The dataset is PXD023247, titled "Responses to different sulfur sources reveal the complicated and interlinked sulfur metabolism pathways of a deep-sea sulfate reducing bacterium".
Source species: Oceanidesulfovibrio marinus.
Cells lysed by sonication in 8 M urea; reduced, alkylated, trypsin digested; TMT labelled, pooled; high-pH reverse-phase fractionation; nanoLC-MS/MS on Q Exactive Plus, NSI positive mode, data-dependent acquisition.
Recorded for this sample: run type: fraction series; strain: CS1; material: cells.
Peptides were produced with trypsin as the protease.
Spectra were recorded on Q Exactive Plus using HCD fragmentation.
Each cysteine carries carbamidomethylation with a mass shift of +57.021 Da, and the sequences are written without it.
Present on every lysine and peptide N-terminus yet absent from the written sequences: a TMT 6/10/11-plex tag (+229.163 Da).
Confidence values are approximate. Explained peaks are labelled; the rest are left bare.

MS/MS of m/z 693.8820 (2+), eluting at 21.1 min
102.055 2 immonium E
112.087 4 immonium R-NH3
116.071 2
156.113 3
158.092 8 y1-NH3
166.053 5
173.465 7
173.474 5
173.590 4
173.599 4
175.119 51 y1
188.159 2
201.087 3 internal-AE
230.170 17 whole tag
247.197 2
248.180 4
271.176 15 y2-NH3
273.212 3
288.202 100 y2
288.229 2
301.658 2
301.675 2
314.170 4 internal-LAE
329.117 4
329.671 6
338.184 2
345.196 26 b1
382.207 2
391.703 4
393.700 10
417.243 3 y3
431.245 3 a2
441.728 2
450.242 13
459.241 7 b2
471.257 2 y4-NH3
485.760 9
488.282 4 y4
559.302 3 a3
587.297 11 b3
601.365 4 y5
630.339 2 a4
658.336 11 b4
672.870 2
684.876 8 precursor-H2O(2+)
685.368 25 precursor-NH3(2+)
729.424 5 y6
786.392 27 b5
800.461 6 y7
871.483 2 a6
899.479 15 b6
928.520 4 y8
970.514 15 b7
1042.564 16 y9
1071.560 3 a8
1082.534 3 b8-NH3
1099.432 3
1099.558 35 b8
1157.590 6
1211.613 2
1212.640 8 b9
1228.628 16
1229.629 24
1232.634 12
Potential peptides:
* DNQAQLAEIR (prob. 99%)
Calculated monoisotopic mass: 1385.7466 Da; Explained intensity: 73%; Measured neutral mass: 1385.749 Da